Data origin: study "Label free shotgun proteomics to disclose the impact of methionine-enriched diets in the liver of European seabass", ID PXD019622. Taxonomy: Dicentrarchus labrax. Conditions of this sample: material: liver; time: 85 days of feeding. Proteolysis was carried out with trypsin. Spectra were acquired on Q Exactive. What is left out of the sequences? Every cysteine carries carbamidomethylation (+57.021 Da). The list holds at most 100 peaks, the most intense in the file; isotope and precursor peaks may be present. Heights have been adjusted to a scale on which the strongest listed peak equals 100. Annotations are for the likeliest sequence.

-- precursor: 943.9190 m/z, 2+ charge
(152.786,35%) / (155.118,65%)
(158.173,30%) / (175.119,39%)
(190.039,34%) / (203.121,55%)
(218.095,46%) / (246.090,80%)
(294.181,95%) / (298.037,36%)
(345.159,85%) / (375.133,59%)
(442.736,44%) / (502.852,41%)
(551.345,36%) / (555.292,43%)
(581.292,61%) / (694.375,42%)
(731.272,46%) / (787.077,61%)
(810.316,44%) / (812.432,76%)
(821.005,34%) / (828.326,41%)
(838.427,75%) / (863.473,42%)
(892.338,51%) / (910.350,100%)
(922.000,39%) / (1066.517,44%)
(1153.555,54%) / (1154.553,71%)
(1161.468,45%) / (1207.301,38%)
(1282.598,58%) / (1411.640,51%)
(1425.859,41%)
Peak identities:
- y2, 294.181
- y5, 581.292
- y6, 694.375
- y8, 838.427
- y10, 1066.517
- y11, 1153.555
- y12, 1282.598
- y13, 1411.640
- b3, 345.159
- a2, 203.121
- int NME, 375.133
- y11 M+1, 1154.553
Candidate peptides:
  VMNMEESNNGSLSAEFK	99%
PTMs: none; Formula: C77H123N21O30S2; Error: +2.6 ppm; Intensity explained: 39%; Bond coverage: 9 of 16; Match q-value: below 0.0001; Protein: Signal transducer and activator of transcription (stat3, A0A8C4NU05); Location: 394-410; Neutral mass: 1885.823 Da; Stretches of unproven order: V1-N3, G10-S11, S13-E15, F16-K17